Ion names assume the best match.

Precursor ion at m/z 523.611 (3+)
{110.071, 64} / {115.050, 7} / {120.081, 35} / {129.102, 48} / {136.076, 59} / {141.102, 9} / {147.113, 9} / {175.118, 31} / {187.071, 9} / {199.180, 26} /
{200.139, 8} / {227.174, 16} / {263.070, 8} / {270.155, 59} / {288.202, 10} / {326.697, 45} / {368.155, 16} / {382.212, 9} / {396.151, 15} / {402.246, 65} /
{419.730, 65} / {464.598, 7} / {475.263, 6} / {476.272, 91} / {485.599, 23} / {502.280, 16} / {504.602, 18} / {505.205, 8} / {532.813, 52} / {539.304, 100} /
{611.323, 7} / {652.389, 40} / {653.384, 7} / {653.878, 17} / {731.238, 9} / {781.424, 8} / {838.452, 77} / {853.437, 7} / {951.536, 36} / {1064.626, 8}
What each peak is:
539.304  y4
476.272  y8++
838.452  y7
419.730  y7++
402.246  y3
110.071  H immonium
270.155  y4++
532.813  y9++
326.697  y5++
652.389  y5
951.536  y8
175.118  y1
199.180  internal LL-CO
653.878  y10++
502.280  precursor-CH4SO+++
227.174  internal LL
288.202  y2
187.071  internal GE
382.212  y6-H2O++
1064.626  y9
505.205  b3
781.424  y6
263.070  b2
853.437  b7-CH4SO
Best match: M[Oxidation]DK[GG]LLGELHNLR, secure
Modifications: oxidation on M1 and a diglycine remnant of ubiquitin on K3; Bonds covered: 10 of 11; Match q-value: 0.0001; Taxon: Mus musculus; Precursor neutral mass: 1567.811 Da; Residues whose order the peaks leave open: M1-D2

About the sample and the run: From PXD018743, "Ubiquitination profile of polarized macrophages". Source organism: Mus musculus. Proteins were proteolysed with trypsin. The mass spectrometer used was Q Exactive, with HCD as the fragmentation method.